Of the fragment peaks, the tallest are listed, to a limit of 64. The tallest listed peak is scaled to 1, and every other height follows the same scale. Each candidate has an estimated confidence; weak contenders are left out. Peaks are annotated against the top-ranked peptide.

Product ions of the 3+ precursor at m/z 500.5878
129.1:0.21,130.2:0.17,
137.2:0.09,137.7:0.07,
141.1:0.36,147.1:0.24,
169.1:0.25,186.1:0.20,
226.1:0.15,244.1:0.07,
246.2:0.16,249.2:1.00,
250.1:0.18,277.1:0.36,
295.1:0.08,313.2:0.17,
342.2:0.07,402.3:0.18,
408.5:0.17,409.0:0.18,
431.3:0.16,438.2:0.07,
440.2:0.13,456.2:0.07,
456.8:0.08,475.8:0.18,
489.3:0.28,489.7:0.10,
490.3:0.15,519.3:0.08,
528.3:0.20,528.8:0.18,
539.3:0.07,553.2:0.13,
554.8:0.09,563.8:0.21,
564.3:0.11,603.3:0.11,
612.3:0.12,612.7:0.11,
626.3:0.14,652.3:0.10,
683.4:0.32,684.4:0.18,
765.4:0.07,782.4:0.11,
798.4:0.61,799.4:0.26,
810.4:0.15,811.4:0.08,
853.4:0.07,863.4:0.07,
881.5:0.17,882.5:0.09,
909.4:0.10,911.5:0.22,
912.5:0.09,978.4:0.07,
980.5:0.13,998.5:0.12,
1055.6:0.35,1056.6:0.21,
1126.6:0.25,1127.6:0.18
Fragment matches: 129.1 is y1-H2O, 147.1 is y1, 246.2 is y2, 249.2 is a2, 277.1 is b2, 295.1 is b6^2+, 342.2 is y7^2+, 402.3 is y4, 456.2 is y9^2+, 489.3 is y5, 519.3 is y11-H2O^2+, 528.3 is y11^2+, 563.8 is y12^2+, 612.3 is y13^2+, 626.3 is y6, 683.4 is y7, 798.4 is y8, 799.4 is y8 isotope, 911.5 is y9, 912.5 is y9 isotope, 998.5 is y10, 1055.6 is y11, 1056.6 is y11 isotope, 1126.6 is y12, 1127.6 is y12 isotope
Assignment: FEPAGSIDGHSGVVK
Confidence in the match: 99%
Other contenders: -
Calculated mass: 1498.7416 Da
Backbone bonds with an ion: 12 of 14
Protein: Peptidase S9, prolyl oligopeptidase active site region (Tery_2052, Q113N1)
Taxon: Trichodesmium erythraeum
Precursor neutral mass: 1498.742 Da
Residues whose order the peaks leave open: F1-E2, G12-V13

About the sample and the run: Derived from Trichodesmium erythraeum IMS101. Sample conditions: strain: IMS101. Protease used: trypsin. Instrument: Orbitrap Fusion. Fragments were measured at unit resolution, so match them within 0.5 m/z.